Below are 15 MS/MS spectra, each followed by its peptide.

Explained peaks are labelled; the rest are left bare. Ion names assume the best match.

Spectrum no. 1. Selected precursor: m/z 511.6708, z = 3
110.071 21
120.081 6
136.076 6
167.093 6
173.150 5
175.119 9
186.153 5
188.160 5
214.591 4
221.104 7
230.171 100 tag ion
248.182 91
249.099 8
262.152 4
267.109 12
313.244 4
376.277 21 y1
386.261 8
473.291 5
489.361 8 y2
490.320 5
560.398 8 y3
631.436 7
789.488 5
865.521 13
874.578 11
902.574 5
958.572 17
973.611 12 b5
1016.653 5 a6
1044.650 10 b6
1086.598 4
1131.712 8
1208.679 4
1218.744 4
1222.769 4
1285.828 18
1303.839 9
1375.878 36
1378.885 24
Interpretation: [TMT6plex]-SGLEK[TMT6plex]AIK[TMT6plex]
Conf.: 90%
PTMs: a TMT 6/10/11-plex tag on the N-terminus, a TMT 6/10/11-plex tag on K5 and a TMT 6/10/11-plex tag on K8
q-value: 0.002
Species: Homo sapiens
Observed mass: 1531.991 Da

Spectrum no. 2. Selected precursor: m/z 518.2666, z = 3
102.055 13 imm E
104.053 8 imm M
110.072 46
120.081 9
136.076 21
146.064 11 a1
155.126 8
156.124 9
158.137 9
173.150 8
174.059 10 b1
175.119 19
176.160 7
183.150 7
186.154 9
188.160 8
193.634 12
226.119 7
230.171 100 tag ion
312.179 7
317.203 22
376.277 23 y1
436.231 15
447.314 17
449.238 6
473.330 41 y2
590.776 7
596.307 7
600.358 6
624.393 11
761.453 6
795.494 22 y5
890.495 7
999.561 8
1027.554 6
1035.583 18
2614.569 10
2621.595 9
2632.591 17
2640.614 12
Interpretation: [Acetyl]-MEETQPPPQPK[TMT6plex]
Conf.: 90%
PTMs: acetylation on the N-terminus and a TMT 6/10/11-plex tag on K11
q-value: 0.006
Species: Homo sapiens
Observed mass: 1551.778 Da

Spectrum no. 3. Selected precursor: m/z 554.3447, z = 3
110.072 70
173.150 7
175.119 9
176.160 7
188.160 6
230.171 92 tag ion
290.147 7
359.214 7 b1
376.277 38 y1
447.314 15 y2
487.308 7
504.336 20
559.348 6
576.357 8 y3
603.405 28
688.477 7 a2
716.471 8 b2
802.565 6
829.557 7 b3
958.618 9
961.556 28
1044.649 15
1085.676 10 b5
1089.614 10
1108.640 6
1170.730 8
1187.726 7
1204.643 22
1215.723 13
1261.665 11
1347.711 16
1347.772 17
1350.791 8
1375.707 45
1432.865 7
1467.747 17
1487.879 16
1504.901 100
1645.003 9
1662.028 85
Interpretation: [TMT6plex]-EK[TMT6plex]LQQEAK[TMT6plex]
Conf.: 90%
PTMs: a TMT 6/10/11-plex tag on the N-terminus, a TMT 6/10/11-plex tag on K2 and a TMT 6/10/11-plex tag on K8
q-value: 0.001
Species: Homo sapiens
Observed mass: 1660.012 Da

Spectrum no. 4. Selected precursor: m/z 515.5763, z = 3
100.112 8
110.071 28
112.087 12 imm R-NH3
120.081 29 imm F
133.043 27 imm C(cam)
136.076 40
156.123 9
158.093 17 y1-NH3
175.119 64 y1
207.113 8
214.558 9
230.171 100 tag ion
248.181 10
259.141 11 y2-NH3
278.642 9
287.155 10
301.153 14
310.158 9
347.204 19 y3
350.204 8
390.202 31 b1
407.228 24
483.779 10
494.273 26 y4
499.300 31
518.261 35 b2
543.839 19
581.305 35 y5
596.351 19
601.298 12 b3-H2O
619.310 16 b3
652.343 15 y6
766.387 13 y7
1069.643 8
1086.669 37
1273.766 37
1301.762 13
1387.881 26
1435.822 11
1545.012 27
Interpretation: [TMT6plex]-C[Carbamidomethyl]QTC[Carbamidomethyl]NASFATR
Conf.: 99%
PTMs: a TMT 6/10/11-plex tag on the N-terminus, carbamidomethylation on C1 and carbamidomethylation on C4
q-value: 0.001
Species: Homo sapiens
Observed mass: 1543.707 Da

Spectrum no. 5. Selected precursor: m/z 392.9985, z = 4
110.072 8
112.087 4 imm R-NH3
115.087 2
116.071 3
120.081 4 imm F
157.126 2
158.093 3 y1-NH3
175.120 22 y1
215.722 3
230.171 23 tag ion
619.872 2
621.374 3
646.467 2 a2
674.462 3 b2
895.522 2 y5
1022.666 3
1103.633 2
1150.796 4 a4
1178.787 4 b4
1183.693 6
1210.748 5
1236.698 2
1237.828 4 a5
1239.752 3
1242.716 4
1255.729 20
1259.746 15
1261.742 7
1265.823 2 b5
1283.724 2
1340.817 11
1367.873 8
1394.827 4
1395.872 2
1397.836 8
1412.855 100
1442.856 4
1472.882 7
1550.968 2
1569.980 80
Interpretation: [TMT6plex]-SK[TMT6plex]FK[TMT6plex]SER
Conf.: 90%
PTMs: a TMT 6/10/11-plex tag on the N-terminus, a TMT 6/10/11-plex tag on K2 and a TMT 6/10/11-plex tag on K4
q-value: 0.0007
Species: Homo sapiens
Observed mass: 1567.965 Da

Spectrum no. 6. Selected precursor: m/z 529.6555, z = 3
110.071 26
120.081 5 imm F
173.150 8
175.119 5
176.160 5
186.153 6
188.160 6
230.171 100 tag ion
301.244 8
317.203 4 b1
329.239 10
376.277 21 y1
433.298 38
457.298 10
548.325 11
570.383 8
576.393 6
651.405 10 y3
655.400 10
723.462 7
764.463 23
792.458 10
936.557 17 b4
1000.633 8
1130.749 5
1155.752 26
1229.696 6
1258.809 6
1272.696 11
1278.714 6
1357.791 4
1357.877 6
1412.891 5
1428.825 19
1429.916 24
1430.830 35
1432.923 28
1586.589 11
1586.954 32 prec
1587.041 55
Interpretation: [TMT6plex]-SFK[TMT6plex]DFQK[TMT6plex]
Conf.: 90%
PTMs: a TMT 6/10/11-plex tag on the N-terminus, a TMT 6/10/11-plex tag on K3 and a TMT 6/10/11-plex tag on K7
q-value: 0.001
Species: Homo sapiens
Observed mass: 1585.945 Da

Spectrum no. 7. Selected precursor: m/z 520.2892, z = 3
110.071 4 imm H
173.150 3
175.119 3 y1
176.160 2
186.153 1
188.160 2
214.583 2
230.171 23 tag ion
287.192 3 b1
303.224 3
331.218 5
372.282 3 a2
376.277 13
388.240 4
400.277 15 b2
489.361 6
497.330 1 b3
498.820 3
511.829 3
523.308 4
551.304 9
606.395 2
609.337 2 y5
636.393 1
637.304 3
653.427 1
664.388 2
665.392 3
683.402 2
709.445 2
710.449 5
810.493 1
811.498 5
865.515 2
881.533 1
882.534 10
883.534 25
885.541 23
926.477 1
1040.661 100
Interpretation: [TMT6plex]-GIPHSQTFSSIR
Conf.: 90%
PTMs: a TMT 6/10/11-plex tag on the N-terminus
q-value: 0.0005
Species: Homo sapiens
Observed mass: 1557.846 Da

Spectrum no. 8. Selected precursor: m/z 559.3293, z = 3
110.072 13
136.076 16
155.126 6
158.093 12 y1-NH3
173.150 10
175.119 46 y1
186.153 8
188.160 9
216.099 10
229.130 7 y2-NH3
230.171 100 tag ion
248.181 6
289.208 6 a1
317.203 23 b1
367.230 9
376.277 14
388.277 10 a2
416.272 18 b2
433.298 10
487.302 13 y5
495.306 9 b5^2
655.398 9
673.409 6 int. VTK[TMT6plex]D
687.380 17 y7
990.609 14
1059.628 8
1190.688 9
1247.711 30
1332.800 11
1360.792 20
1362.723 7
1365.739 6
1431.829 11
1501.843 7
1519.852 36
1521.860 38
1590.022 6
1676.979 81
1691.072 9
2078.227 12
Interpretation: [TMT6plex]-SVTK[TMT6plex]DAEGLAAR
Conf.: 90%
PTMs: a TMT 6/10/11-plex tag on the N-terminus and a TMT 6/10/11-plex tag on K4
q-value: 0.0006
Species: Homo sapiens
Observed mass: 1674.966 Da

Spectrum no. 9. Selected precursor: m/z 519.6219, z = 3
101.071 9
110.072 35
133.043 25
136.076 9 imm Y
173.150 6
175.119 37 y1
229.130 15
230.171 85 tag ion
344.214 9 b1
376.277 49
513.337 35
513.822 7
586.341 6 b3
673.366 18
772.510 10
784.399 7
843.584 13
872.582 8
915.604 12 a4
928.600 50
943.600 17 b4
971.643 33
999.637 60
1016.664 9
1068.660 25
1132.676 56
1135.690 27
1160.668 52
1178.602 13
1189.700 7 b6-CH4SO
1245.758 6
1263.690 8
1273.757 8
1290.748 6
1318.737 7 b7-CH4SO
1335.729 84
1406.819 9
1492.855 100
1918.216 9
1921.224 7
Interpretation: [TMT6plex]-NIEK[TMT6plex]M[Oxidation]YER
Conf.: 90%
PTMs: a TMT 6/10/11-plex tag on the N-terminus, a TMT 6/10/11-plex tag on K4 and oxidation on M5
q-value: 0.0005
Species: Homo sapiens
Observed mass: 1555.844 Da

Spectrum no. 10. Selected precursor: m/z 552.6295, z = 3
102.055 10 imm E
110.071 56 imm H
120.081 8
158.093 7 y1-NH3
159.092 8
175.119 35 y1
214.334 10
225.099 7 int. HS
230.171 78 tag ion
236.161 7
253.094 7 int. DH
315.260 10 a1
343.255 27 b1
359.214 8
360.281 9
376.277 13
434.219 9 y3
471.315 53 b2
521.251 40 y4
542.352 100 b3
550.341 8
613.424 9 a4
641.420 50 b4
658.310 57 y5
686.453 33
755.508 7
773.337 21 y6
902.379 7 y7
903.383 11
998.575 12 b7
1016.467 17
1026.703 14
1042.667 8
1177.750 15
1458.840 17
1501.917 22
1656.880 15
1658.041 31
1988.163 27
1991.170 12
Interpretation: [TMT6plex]-IQAVLEDHSQMR
Conf.: 99%
PTMs: a TMT 6/10/11-plex tag on the N-terminus
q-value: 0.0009
Species: Homo sapiens
Observed mass: 1654.867 Da

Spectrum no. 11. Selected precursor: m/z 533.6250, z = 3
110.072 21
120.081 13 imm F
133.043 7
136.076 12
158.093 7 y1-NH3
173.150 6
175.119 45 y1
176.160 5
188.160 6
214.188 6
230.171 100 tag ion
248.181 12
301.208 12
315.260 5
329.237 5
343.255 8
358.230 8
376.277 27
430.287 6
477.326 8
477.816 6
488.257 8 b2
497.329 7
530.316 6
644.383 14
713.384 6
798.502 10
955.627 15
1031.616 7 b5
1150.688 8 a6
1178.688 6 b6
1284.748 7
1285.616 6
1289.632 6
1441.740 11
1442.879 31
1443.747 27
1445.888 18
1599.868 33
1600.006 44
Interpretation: [TMT6plex]-EEVK[TMT6plex]SFMDR
Conf.: 90%
PTMs: a TMT 6/10/11-plex tag on the N-terminus and a TMT 6/10/11-plex tag on K4
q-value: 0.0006
Species: Homo sapiens
Observed mass: 1597.853 Da

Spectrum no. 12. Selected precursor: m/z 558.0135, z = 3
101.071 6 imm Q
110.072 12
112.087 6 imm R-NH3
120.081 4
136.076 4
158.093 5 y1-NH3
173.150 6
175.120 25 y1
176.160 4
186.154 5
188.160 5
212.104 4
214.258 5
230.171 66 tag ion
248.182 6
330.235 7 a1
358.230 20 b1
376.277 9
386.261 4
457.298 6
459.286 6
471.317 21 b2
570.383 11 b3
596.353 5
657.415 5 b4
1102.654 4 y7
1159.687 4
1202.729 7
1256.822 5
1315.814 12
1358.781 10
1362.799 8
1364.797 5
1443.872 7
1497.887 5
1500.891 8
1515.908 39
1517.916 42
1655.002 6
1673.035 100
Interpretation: [TMT6plex]-QLVSQLK[TMT6plex]NQR
Conf.: 99%
PTMs: a TMT 6/10/11-plex tag on the N-terminus and a TMT 6/10/11-plex tag on K7
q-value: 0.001
Species: Homo sapiens
Observed mass: 1671.019 Da

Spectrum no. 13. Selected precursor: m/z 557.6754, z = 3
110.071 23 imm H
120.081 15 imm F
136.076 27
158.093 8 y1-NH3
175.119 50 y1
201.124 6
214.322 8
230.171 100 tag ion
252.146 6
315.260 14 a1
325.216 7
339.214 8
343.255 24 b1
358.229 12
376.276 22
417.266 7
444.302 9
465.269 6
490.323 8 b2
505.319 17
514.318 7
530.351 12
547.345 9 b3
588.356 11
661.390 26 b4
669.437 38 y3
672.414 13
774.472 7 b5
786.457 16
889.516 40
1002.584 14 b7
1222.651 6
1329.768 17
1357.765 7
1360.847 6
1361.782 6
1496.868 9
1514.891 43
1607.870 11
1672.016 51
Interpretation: [TMT6plex]-LFGNILDK[TMT6plex]HR
Conf.: 99%
PTMs: a TMT 6/10/11-plex tag on the N-terminus and a TMT 6/10/11-plex tag on K8
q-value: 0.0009
Species: Homo sapiens
Observed mass: 1670.004 Da

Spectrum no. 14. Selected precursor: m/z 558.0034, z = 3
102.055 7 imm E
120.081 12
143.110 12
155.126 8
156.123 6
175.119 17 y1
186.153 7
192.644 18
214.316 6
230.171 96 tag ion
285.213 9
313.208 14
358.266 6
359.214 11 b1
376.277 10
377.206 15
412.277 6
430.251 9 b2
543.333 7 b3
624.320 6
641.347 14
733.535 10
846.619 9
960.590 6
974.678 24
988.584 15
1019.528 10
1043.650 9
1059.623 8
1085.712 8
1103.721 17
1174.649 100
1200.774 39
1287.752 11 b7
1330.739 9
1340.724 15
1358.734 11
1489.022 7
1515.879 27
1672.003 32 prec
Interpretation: [TMT6plex]-EAIIC[Carbamidomethyl]K[TMT6plex]NIPR
Conf.: 90%
PTMs: a TMT 6/10/11-plex tag on the N-terminus, carbamidomethylation on C5 and a TMT 6/10/11-plex tag on K6
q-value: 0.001
Species: Homo sapiens
Observed mass: 1670.988 Da

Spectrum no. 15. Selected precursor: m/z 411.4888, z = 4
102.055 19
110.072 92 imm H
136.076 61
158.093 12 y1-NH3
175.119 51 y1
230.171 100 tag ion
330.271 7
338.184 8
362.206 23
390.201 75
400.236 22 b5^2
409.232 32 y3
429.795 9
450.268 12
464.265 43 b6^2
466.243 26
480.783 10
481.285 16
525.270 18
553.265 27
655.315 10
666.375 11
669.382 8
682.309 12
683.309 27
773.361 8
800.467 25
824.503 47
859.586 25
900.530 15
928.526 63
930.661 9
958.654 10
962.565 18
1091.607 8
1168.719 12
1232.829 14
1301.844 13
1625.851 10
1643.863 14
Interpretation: [TMT6plex]-QTPSRQPPLPHR
Conf.: 90%
PTMs: a TMT 6/10/11-plex tag on the N-terminus
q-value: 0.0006
Species: Homo sapiens
Observed mass: 1641.926 Da

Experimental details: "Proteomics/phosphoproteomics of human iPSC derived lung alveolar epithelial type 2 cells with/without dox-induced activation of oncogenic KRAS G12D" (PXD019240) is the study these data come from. This one is from Homo sapiens. The digest was prepared with trypsin. Acquisition was done on Q Exactive HF-X. Processing: isotope clusters collapsed and converted to charge 1; other peaks left as measured.